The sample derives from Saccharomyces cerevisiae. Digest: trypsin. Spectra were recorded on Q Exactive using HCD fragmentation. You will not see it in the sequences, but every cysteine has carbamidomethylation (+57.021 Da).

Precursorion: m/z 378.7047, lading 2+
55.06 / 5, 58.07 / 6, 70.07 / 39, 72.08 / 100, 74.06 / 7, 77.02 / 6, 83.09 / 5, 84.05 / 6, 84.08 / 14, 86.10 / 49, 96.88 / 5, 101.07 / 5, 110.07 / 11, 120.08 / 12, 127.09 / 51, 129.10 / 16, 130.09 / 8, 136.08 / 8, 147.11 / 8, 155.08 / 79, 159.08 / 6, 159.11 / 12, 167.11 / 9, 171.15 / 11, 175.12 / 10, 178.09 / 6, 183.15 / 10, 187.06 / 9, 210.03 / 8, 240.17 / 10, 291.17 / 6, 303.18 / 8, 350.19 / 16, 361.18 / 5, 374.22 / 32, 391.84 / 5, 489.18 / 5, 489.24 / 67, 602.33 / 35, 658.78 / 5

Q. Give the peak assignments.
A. 175.12 y(1), 303.18 y(3), 374.22 y(4), 489.24 y(5), 602.33 y(6), 350.19 y(7)(2+), 155.08 b(2), 127.09 a(2), 240.17 a(3), 70.07 immonium P, 86.10 immonium L/I

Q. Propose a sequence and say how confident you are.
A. GPIDAAGR [near certain]

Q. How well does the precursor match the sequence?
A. Calc. m/z 378.7036, error +3.0 ppm.

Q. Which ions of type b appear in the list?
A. b2.